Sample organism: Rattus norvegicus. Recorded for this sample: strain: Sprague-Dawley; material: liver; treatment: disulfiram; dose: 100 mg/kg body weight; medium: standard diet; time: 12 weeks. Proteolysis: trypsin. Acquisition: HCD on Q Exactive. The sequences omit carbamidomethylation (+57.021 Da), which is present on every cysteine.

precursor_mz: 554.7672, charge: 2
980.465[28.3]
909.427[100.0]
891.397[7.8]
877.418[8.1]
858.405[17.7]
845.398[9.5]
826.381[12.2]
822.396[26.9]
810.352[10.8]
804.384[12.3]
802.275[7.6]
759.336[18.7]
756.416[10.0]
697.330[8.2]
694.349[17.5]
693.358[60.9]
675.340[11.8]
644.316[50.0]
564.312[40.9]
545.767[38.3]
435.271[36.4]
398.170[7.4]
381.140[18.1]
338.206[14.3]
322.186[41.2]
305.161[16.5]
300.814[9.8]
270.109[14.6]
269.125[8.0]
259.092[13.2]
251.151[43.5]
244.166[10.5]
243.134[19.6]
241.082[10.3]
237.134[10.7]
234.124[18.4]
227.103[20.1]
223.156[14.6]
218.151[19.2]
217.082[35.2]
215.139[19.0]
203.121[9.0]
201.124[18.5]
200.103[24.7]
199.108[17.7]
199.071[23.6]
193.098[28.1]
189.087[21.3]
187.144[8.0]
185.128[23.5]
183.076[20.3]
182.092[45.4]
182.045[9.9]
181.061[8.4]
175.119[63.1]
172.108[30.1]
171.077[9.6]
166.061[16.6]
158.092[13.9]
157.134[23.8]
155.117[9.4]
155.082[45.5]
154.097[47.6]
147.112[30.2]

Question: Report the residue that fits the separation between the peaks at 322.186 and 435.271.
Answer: Spacing 113.085 -> leucine or isoleucine (L/I), residue mass 113.084.

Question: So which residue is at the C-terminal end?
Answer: Arginine [R].

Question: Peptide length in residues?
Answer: 9 amino acid residues.

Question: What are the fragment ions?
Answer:
y1 +R 175.119
y2 +F 322.186
y3 +L 435.271
y4 +E 564.312
y5 +E 693.358
y6 +E 822.396
y7 +S 909.427
y8 +A 980.465
b2 +QA 200.103
y1-NH3 158.092
y2-NH3 305.161
y5-H2O 675.340
y6-H2O 804.384
b2-H2O 182.092
b2-NH3 183.076
b3-H2O 269.125
b3-NH3 270.109
b4-H2O 398.170
a2 172.108
int. SE-CO 189.087
int. SE-H2O 199.071
int. EL-CO 215.139
int. SE 217.082
int. EE-H2O 241.082
int. EL 243.134
int. EE 259.092

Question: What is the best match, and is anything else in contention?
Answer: QASEEELFR
Confidence: 0.99